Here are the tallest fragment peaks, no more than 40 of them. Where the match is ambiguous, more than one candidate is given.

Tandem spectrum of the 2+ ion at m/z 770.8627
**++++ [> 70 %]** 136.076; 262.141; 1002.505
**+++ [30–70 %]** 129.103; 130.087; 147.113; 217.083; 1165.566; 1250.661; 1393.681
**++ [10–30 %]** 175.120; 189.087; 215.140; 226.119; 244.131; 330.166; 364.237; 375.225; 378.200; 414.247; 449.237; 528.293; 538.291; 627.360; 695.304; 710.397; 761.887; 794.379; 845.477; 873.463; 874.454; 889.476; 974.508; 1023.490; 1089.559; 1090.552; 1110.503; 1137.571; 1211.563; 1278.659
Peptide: SEITSTQVDMASSGK 99%
Mods: none; Molecular formula: C61H105N17O27S; Calculated monoisotopic mass: 1539.7087 Da; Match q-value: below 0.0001
Assigned peaks:
129.103 y1-H2O
130.087 y1-NH3
147.113 y1
189.087 a2
217.083 b2
330.166 b3
378.200 y4
449.237 y5
695.304 y7
794.379 y8
1023.490 y10
1110.503 y11
1211.563 y12
Likely interfering peptide: RLQGPGTYEYLDK/2 at m/z 770.39, with y2 262.141, y3 375.225, y4 538.291, b7 710.397, b8 873.463, b9 1002.505, b10 1165.566, b11 1278.659, b12 1393.681

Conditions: Protease: trypsin. Fragmentation: HCD.